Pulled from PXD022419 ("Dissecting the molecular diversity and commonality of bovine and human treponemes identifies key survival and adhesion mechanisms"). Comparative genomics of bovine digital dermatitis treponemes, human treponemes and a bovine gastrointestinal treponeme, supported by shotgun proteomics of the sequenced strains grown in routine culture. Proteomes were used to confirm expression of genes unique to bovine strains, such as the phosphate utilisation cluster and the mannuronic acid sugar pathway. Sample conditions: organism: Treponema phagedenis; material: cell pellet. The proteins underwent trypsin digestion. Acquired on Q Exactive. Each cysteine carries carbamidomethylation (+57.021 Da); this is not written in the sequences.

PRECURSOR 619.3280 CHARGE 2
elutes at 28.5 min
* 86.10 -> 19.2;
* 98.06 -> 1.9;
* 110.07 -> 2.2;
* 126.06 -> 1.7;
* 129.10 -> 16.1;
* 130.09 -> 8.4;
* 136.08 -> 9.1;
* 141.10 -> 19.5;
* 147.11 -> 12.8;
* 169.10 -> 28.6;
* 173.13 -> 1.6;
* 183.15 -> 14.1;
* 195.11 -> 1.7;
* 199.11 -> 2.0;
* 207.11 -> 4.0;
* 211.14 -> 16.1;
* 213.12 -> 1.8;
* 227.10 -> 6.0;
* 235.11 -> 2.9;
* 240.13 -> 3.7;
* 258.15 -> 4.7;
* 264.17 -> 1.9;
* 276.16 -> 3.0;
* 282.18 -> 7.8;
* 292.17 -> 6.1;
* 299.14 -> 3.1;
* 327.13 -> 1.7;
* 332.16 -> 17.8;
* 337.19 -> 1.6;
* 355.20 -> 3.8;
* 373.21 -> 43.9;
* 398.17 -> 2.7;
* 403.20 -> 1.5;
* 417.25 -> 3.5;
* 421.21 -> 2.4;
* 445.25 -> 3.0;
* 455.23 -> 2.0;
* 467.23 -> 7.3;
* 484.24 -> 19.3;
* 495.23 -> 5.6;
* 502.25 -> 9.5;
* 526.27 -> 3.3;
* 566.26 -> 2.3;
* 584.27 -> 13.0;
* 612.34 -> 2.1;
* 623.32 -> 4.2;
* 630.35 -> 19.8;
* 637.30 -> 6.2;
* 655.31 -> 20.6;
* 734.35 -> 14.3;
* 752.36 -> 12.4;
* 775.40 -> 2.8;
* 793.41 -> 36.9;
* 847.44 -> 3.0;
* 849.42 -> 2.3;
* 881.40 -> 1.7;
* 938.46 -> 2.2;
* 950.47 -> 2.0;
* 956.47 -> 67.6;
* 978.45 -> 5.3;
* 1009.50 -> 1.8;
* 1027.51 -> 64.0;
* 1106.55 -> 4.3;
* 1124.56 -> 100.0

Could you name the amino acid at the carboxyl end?
Lysine, K.

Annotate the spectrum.
y1 147.11
y2 276.16
y3 373.21
y4 502.25
y5 630.35
y6 793.41
y7 956.47
y8 1027.51
y9 1124.56
b2 211.14
b3 282.18
b4 445.25
y1-H2O 129.10
y1-NH3 130.09
y2-H2O 258.15
y3-H2O 355.20
y4-H2O 484.24
y5-H2O 612.34
y6-H2O 775.40
y7-H2O 938.46
y8-H2O 1009.50
y9-H2O 1106.55
b3-H2O 264.17
b7-H2O 847.44
a2 183.15
a4 417.25
int. PA-CO 141.10
int. PA 169.10
int. EP-CO 199.11
int. AY-CO 207.11
int. EP 227.10
int. AY 235.11
int. YK 292.17
int. YY-CO 299.14
int. YY 327.13
int. PAY 332.16
int. AYY 398.17
int. YKE-H2O 403.20
int. YKE 421.21
int. YYK 455.23
int. PAYY 495.23
int. AYYK 526.27
int. YYKE 584.27
int. PAYYK 623.32
int. PAYYKE 752.36
L/I immonium 86.10
Y immonium 136.08

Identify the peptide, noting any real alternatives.
* LPAYYKEPEK	near certain

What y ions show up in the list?
y1, y2, y3, y4, y5, y6, y7, y8 and y9.

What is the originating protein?
Isoleucine--tRNA ligase (ileS, A0A0B7GSV4, Treponema phagedenis), residues 278 to 287.

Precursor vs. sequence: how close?
Since the calculated m/z is 619.3268, the error works out to +1.9 ppm.

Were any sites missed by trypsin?
1 missed: after K6.